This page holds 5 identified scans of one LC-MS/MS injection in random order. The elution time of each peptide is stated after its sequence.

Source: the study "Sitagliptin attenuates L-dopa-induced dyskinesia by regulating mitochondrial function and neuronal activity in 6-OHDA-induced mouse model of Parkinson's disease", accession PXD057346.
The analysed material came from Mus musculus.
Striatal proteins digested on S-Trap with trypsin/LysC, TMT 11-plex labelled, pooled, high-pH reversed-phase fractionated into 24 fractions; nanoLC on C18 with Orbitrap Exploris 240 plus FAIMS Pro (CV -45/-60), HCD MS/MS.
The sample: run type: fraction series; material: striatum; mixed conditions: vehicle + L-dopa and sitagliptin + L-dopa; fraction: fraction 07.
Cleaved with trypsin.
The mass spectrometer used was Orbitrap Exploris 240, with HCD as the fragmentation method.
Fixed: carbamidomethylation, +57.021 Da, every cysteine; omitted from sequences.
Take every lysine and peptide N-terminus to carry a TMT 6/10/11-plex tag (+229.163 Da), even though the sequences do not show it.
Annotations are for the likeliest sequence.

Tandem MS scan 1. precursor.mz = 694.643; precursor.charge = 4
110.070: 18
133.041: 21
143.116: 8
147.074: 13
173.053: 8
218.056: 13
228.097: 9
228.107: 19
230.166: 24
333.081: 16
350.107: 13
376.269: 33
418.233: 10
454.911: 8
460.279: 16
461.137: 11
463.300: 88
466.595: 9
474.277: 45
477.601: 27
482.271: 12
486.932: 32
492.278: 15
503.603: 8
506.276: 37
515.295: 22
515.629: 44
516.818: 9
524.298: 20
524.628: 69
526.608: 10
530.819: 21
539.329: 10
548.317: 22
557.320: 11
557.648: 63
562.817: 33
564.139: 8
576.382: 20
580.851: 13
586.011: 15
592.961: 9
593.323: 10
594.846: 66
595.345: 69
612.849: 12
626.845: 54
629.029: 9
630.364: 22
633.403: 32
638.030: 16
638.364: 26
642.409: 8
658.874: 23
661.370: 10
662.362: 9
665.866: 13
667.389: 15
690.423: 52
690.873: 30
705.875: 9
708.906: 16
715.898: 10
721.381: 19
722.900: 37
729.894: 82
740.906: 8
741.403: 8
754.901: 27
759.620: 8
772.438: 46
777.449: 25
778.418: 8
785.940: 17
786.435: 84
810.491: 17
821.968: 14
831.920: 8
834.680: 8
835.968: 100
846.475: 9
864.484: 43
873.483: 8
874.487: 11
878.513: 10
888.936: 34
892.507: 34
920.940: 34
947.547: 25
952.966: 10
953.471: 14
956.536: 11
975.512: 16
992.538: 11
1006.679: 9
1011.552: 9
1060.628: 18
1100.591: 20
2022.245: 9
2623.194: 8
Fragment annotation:
y1+ +K	376.27
y2+ +S	463.30
y3+ +L	576.38
y4+ +G	633.40
y5+ +G	690.42
y6+ +S	777.45
y7+ +S	864.48
y8+ +Q	992.54
b8++	665.87
b9++ +Q	729.89
b9+++	486.93
b10++ +I	786.44
b10+++	524.63
b11++ +V	835.97
b11+++	557.65
b12++ +I	892.51
b12+++	595.35
b13++ +Q	956.54
b13+++	638.03
b17++	1100.59
y7-H2O+	846.48
y8-NH3+	975.51
b7-NH3++	593.32
b9-NH3++	721.38
whole tag	230.17
b13+++ 13C	638.36
Peptide matches:
1) DKGTGREQQIVIQSSGGLSK (prob. 99%)
tR = 44.6 min

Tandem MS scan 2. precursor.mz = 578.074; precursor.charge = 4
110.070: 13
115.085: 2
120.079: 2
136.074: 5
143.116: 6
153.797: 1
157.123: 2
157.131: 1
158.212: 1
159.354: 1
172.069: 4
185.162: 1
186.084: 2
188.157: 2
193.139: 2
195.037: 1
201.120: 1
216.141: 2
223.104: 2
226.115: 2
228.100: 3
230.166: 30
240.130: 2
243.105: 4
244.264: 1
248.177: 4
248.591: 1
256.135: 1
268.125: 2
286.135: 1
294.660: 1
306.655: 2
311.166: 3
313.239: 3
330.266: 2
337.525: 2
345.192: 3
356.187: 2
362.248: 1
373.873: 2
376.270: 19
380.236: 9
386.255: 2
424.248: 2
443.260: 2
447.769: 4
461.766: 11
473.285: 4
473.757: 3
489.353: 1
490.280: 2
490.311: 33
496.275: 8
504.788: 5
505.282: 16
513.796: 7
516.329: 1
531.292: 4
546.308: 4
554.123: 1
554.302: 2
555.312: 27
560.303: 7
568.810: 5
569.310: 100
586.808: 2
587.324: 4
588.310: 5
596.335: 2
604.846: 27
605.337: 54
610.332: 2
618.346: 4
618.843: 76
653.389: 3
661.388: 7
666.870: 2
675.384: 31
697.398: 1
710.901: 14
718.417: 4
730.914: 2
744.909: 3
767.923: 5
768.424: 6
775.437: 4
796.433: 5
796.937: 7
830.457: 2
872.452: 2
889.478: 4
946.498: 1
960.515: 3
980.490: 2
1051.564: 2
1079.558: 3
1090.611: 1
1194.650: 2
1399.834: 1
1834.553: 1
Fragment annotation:
y1+ +K	376.27
y2+ +N	490.31
y3+ +D	605.34
y4+ +L	718.42
y5+ +G	775.44
y6+ +N	889.48
y7+ +A	960.52
b1+ +D	345.19
b3++ +GK	380.24
b4++ +Y	461.77
b5++ +S	505.28
b6++ +Q	569.31
b7++ +V	618.84
b8++ +L	675.38
b9++ +A	710.90
b10++ +N	767.92
b11++ +G	796.43
y2-NH3+	473.29
y3-H2O+	587.32
y3-NH3+	588.31
y3-NH3++	294.66
y6-NH3+	872.45
b5-H2O++	496.28
b6-H2O++	560.30
b7-NH3++	610.33
b8-NH3++	666.87
internal NG	172.07
internal AN	186.08
internal ANG	243.11
internal GLD	286.14
internal LANG	356.19
imm. Y	136.07
whole tag	230.17
b10++ 13C	768.42
b11++ 13C	796.94
Peptide matches:
1) DGKYSQVLANGLDNK (prob. 99%)
tR = 59.3 min

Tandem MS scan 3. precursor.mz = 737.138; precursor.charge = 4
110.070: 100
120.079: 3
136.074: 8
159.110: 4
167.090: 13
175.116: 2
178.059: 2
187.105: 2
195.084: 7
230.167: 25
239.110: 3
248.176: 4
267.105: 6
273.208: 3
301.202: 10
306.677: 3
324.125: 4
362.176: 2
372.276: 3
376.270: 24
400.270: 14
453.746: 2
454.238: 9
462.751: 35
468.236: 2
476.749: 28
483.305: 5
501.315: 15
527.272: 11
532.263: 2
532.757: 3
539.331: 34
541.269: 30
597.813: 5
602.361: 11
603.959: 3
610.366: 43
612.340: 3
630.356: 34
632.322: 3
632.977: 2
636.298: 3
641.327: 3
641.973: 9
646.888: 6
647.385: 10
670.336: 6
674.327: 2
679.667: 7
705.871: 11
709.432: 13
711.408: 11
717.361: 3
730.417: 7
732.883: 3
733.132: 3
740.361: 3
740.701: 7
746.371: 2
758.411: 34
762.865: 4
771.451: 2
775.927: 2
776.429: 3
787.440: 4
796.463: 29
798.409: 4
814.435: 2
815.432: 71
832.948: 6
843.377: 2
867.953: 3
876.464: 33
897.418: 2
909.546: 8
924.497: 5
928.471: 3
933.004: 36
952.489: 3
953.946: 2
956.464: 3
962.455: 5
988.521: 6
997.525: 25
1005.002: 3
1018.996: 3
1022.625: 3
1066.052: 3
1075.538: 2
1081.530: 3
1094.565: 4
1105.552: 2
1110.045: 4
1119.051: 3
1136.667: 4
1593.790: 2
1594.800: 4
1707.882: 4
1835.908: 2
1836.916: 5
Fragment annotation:
y1+ +K	376.27
y2+ +Y	539.33
y3+ +A	610.37
y4+ +V	709.43
y5+ +S	796.46
y6+ +L	909.55
y7+ +L	1022.63
y8+ +N	1136.67
y9++ +R	646.89
y10++ +E	711.41
y11++ +E	775.93
y12++ +N	832.95
y13++ +S	876.46
y14++ +L	933.00
y15++ +E	997.53
y16++ +H	1066.05
y17++ +G	1094.57
b1+ +A	301.20
b2+ +V	400.27
b3+ +T	501.32
b4+ +E	630.36
b5+ +Q	758.41
b6+ +G	815.43
b7+ +H	952.49
b7++	476.75
b8+ +E	1081.53
b8++	541.27
b9++ +L	597.81
b10++ +S	641.33
b12++ +NE	762.87
b14+++ +ER	603.96
b15++ +N	962.46
b15+++	641.97
b16++ +L	1019.00
b16+++	679.67
b17++ +L	1075.54
b17+++	717.36
b18++ +S	1119.05
b18+++	746.37
y13-NH3++	867.95
y14-NH3++	924.50
y15-H2O++	988.52
b3-H2O+	483.31
b4-H2O+	612.34
b6-NH3+	798.41
b7-NH3++	468.24
b8-H2O++	532.26
b8-NH3++	532.76
b10-H2O++	632.32
b15-NH3++	953.95
b18-H2O++	1110.05
a1+	273.21
a2+	372.28
a4+	602.36
a5+	730.42
a6+	787.44
precursor-NH3++++	732.88
internal SV-CO	159.11
internal GH-CO	167.09
internal SV	187.11
internal GH	195.08
internal HE-CO	239.11
internal HE	267.11
internal GHE	324.13
imm. H	110.07
imm. Y	136.07
whole tag	230.17
precursor-NH3++++ 13C	733.13
y11++ 13C	776.43
Peptide matches:
1) AVTEQGHELSNEERNLLSVAYK (prob. 99%)
tR = 65.3 min

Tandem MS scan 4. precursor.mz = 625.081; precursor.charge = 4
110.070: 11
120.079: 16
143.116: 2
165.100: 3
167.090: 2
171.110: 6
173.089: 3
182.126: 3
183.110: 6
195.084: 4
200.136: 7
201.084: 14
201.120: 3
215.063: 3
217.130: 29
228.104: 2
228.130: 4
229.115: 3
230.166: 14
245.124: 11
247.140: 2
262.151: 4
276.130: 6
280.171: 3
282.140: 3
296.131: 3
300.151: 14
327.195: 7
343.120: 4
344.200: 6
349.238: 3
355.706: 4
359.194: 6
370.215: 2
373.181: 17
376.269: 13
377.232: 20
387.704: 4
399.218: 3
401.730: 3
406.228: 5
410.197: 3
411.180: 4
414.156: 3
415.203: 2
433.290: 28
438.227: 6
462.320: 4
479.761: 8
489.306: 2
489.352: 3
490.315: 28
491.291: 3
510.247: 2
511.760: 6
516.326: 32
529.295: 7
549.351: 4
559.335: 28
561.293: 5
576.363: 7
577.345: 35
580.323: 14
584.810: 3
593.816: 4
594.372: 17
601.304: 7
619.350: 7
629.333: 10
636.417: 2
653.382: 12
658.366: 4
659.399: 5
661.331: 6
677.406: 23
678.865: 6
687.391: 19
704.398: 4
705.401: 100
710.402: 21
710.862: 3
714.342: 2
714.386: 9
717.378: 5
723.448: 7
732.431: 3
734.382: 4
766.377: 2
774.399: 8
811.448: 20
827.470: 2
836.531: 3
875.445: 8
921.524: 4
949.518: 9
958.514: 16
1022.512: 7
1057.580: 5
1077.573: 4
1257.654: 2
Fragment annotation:
y1+ +K	376.27
y2+ +G	433.29
y3+ +M[Oxidation]	580.32
y4+ +H	717.38
y4++	359.19
y5+ +G	774.40
y5++	387.70
y6+ +T	875.45
y6++	438.23
y7+ +F	1022.51
y7++	511.76
y8++ +V	561.29
y10++ +AE	661.33
y11++ +V	710.86
b1+ +F	377.23
b2+ +L	490.32
b3+ +S	577.35
b4+ +Q	705.40
b6+ +PF	949.52
b7+ +Q	1077.57
y3-CH4SO+	516.33
y4-CH4SO+	653.38
y4-CH4SO++	327.20
y5-CH4SO+	710.40
y5-CH4SO++	355.71
y6-CH4SO+	811.45
y6-CH4SO++	406.23
y7-CH4SO+	958.51
y7-CH4SO++	479.76
y8-CH4SO+	1057.58
y8-CH4SO++	529.30
y10-CH4SO+	1257.65
y10-CH4SO++	629.33
y11-CH4SO++	678.87
y12-NH3++	766.38
b3-H2O+	559.34
b4-H2O+	687.39
a1+	349.24
a2+	462.32
a3+	549.35
a4+	677.41
a6+	921.52
internal VA-CO	143.12
internal GH-CO	167.09
internal VA	171.11
internal AE-CO	173.09
internal LS-H2O	183.11
internal GH	195.08
internal QV-CO	200.14
internal AE	201.08
internal LS	201.12
internal PF-CO	217.13
internal QV	228.13
internal EV	229.12
internal PF	245.12
internal VF	247.14
internal FQ	276.13
internal VAE-H2O	282.14
internal TGH	296.13
internal VAE	300.15
internal QPF	373.18
internal VAEV	399.22
imm. H	110.07
imm. F	120.08
whole tag	230.17
Peptide matches:
1) FLSQPFQVAEVFTGHM[Oxidation]GK (prob. 99%)
tR = 96.1 min

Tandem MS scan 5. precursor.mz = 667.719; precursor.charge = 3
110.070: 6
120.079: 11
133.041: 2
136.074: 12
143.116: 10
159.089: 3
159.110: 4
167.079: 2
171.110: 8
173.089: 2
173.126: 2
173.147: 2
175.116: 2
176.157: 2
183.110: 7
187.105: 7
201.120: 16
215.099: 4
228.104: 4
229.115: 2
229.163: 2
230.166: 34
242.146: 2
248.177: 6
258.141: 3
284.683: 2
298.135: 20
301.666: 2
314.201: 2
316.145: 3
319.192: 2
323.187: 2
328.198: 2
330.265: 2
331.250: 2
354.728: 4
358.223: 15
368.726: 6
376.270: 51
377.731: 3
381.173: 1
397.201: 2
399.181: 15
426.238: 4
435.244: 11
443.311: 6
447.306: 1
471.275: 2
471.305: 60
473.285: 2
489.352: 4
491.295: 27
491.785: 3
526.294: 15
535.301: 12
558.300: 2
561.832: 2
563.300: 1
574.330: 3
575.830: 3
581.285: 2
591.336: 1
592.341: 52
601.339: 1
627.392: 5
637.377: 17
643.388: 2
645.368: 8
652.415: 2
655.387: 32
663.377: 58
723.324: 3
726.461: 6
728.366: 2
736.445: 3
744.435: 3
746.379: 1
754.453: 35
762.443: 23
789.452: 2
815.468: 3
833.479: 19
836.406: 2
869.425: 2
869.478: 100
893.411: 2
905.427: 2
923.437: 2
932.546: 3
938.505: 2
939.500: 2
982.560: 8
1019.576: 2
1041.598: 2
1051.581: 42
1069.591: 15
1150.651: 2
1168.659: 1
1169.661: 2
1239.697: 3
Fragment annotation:
y1+ +K	376.27
y2+ +D	491.30
y3+ +T	592.34
y4+ +A	663.38
y5+ +V	762.44
y6+ +A	833.48
y7+ +V	932.55
y8+ +S	1019.58
b1+ +Q	358.22
b2+ +L	471.31
b4+ +PS	655.39
b5+ +V	754.45
b6+ +D	869.48
b7+ +I	982.56
b8+ +S	1069.59
b9+ +V	1168.66
b10+ +A	1239.70
y2-H2O+	473.29
y3-H2O+	574.33
y4-H2O+	645.37
y4-H2O++	323.19
y5-H2O+	744.44
y6-H2O+	815.47
b4-H2O+	637.38
b5-H2O+	736.45
b8-H2O+	1051.58
b9-H2O+	1150.65
a2+	443.31
a4+	627.39
a5+	726.46
a8+	1041.60
internal VA-CO	143.12
internal SV-CO	159.11
internal VA	171.11
internal AT	173.09
internal IS-CO	173.13
internal IS-H2O	183.11
internal SV	187.11
internal IS	201.12
internal VD	215.10
internal DI	229.12
internal AVA	242.15
internal SVA	258.14
internal DIS-H2O	298.14
internal DIS	316.15
internal PSVD	399.18
whole tag	230.17
b9+ 13C	1169.66
Peptide matches:
1) QLPSVDISVAVATDK (prob. 99%)
tR = 86.7 min